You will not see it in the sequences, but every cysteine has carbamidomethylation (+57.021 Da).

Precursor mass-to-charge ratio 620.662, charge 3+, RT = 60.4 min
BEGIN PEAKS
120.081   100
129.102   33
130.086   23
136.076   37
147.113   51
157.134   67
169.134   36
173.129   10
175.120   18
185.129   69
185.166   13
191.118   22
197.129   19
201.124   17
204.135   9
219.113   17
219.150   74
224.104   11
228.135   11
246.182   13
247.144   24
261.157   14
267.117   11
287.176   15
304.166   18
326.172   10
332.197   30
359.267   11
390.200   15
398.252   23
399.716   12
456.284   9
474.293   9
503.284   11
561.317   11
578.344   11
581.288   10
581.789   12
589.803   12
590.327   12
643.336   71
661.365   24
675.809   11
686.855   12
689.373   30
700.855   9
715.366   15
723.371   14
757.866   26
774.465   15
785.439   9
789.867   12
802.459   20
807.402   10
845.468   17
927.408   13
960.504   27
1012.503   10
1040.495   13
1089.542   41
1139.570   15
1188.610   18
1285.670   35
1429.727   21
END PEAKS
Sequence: IAFVGSPVEDNEKDLVK - 99%
Chemical formula: C83H134N20O28
Monoisotopic mass: 1858.9676 Da
Explained intensity: 63%
Bonds covered: 13 of 16
Protein: 26S proteasome non-ATPase regulatory subunit 4 (PSMD4, P55036)
Species: Homo sapiens
Neutral mass: 1858.964 Da
Residues the ladder does not order: I1-A2, N11-K13
Fragment matches: y1 +K (147.113) | y2 +V (246.182) | y3 +L (359.267) | y4 +D (474.293) | y7 +NEK (845.468) | y8 +D (960.504) | y9 +E (1089.542) | y10 +V (1188.610) | y11 +P (1285.670) | y11^2 (643.336) | y12^2 +S (686.855) | y13 +G (1429.727) | y13^2 (715.366) | b2 +IA (185.129) | b3 +F (332.197) | y1-H2O (129.102) | y1-NH3 (130.086) | y4-H2O (456.284) | a2 (157.134) | internal PV-CO (169.134) | internal AF-CO (191.118) | internal PV (197.129) | internal AF (219.113) | internal FV-CO (219.150) | internal FV (247.144) | internal FVG (304.166) | internal PVE (326.172) | imm. F (120.081)

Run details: The sample under study is from Homo sapiens. The fragments were produced by HCD.